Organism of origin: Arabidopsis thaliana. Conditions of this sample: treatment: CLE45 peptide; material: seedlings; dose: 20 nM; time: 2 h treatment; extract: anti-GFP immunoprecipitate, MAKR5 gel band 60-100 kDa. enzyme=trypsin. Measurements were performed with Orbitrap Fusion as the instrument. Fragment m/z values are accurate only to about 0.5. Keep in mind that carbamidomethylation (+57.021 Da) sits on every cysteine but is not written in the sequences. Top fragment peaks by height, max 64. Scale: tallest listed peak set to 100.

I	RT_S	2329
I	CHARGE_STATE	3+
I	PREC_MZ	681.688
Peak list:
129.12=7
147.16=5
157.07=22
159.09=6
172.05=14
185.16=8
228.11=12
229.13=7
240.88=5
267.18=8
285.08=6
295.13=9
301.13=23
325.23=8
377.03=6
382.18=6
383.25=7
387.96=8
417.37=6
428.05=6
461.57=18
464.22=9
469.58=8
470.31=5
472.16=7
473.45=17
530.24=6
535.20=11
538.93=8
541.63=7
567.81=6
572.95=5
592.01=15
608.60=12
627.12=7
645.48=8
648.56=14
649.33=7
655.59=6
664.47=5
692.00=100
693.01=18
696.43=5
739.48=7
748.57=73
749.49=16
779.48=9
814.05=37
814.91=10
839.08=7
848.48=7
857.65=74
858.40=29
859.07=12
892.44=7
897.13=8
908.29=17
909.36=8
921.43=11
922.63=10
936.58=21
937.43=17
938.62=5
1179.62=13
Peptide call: GNGTSMISLIMPPRDQVAR (99%)
Modified residues: none
Chemical formula: C85H147N27O27S2
Matched intensity: 47%
Cleavages seen: 10 of 18
Labelled peaks: 172.05 b2, 295.13 y5++, 417.37 b5, 473.45 y4, 530.24 b6-H2O, 535.20 y9++, 592.01 y10++, 648.56 y11++, 692.00 y12++, 748.57 y13++ or b8, 814.05 y14++, 857.65 y15++, 908.29 y16++, 936.58 y17++